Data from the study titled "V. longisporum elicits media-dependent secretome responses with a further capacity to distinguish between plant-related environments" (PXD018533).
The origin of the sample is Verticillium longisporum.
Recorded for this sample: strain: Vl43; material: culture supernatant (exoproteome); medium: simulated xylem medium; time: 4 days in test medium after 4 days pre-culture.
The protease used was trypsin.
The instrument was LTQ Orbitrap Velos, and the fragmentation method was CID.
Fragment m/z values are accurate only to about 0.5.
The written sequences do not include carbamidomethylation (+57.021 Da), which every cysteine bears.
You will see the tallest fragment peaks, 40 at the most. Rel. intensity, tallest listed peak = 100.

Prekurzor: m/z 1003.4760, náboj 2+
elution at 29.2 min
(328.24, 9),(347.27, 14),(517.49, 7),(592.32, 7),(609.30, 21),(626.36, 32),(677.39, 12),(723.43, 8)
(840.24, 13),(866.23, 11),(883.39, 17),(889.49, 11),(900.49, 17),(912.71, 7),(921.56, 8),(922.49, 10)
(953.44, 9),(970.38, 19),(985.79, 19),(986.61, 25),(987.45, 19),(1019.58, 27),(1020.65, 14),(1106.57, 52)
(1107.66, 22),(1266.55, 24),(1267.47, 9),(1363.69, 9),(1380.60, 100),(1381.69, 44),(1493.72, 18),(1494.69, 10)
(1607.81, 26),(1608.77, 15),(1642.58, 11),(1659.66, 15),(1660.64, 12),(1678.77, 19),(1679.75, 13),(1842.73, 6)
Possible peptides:
- NNVANINCSPSGTCGITVK - confident
Molecular formula: C80H136N26O30S2
Matched intensity: 87%
Backbone bonds with an ion: 12 of 18
Annotated peaks: b3 328.24, y3 347.27, y5 517.49, b6-NH3 609.30, b6 626.36, y6 677.39, b7-NH3 723.43, y16^2 840.24, b8-NH3 883.39, y17^2 889.49, b8 900.49, y9 922.49, b9-NH3 970.38, b9 987.45, y10 1019.58, y10 isotope 1020.65, y11 1106.57, y11 isotope 1107.66, y12 1266.55, y12 isotope 1267.47, y13-NH3 1363.69, y13 1380.60, y13 isotope 1381.69, y14 1493.72, y14 isotope 1494.69, y15 1607.81, y15 isotope 1608.77, b16 1659.66, b16 isotope 1660.64, y16 1678.77, y16 isotope 1679.75, b18-NH3 1842.73